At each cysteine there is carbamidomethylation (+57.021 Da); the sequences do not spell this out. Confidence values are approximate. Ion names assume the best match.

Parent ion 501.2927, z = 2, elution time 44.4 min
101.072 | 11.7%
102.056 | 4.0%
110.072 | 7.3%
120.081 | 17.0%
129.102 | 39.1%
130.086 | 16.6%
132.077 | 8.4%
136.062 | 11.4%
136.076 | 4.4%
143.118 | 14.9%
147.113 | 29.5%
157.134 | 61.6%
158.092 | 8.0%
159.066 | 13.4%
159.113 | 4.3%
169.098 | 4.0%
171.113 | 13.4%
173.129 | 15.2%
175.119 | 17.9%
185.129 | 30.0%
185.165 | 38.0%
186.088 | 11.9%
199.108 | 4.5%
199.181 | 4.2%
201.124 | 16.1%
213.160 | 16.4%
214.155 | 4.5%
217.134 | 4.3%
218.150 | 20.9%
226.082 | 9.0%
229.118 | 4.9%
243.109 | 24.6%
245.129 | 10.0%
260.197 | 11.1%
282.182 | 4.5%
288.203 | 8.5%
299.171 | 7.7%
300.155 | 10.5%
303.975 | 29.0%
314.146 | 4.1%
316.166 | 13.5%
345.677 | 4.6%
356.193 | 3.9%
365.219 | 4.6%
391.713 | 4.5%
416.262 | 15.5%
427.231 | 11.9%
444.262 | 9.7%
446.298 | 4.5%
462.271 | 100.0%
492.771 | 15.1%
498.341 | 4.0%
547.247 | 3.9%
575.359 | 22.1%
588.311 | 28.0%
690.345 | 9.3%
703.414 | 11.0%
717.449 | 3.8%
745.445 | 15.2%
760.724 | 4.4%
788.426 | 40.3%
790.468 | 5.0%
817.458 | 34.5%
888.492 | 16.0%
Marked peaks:
462.271 → y4
157.134 → a2
129.102 → y1-H2O
817.458 → y7
185.129 → b2
147.113 → y1
243.109 → int. NQ
575.359 → y5
218.150 → y2
120.081 → imm F
130.086 → y1-NH3
201.124 → y2-NH3
888.492 → y8
316.166 → int. PFA
427.231 → b4
186.088 → int. AN
101.072 → imm Q
703.414 → y6
245.129 → int. PF
444.262 → y4-H2O
158.092 → int. AN-CO
299.171 → b3
365.219 → y3
217.134 → int. PF-CO
314.146 → int. ANQ
356.193 → int. NQI
Possible peptides:
1. LANQIPFAK: confident, 99%
Formula: C47H76N12O12 | Monoisotopic mass: 1000.5706 Da | Error: +0.3 ppm | Cleavages seen: 8 of 8 | Taxon: Mus musculus | Observed mass: 1000.571 Da | Residues whose order the peaks leave open: none

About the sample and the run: organism=Mus musculus. The sample: material: brain hemisphere dissociated cells; genotype: wild type (R6/2 littermate); treatment: not cross-linked; extract: oligo(dT) pull-down of RNA-bound peptides; method: Q Exactive HF, C18 nanoLC, DDA. For digestion, trypsin was used. These are HCD spectra.